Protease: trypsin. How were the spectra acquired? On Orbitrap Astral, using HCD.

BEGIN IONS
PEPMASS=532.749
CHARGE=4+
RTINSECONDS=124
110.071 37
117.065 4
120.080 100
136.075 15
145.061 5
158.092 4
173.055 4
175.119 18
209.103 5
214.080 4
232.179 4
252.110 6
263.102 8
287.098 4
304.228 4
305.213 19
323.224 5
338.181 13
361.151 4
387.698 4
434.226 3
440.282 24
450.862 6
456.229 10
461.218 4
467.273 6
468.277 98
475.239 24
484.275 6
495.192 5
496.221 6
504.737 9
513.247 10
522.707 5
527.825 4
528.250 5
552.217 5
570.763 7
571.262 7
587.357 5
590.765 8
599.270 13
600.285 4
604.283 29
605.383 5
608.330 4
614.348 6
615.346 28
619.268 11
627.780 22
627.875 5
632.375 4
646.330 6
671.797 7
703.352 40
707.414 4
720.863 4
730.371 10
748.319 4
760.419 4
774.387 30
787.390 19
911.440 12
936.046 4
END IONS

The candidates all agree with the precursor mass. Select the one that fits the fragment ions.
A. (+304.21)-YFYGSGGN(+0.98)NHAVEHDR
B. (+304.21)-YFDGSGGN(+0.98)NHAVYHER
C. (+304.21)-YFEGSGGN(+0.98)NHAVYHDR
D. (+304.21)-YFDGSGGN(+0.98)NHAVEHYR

Best fit: D

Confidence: probable
Also possible: (+304.21)-YFDGSGGNN(+0.98)HAVEHYR [unlikely]
Fragment assignments for the leading candidate:
110.071  H immonium
117.065  internal GS-CO
120.080  F immonium
136.075  Y immonium
145.061  internal GS
158.092  y1-NH3+
173.055  internal DG
175.119  y1+
209.103  internal HA
252.110  internal NH
263.102  internal FD
287.098  internal GN(+0.98)N
305.213  intact tag
338.181  y2+
387.698  y6++
440.282  a1+
456.229  y7++
468.277  b1+
475.239  y3+
504.737  y8-NH3++
513.247  y8++
528.250  prec-H2O++++
570.763  y9++
571.262  y9++ 13C
587.357  a2+
590.765  y10-NH3++
599.270  y10++
604.283  y4+
615.346  b2+
619.268  y11-NH3++
627.780  y11++
703.352  y5+
730.371  b3+
748.319  y14-H2O++
774.387  y6+
787.390  b4+
911.440  y7+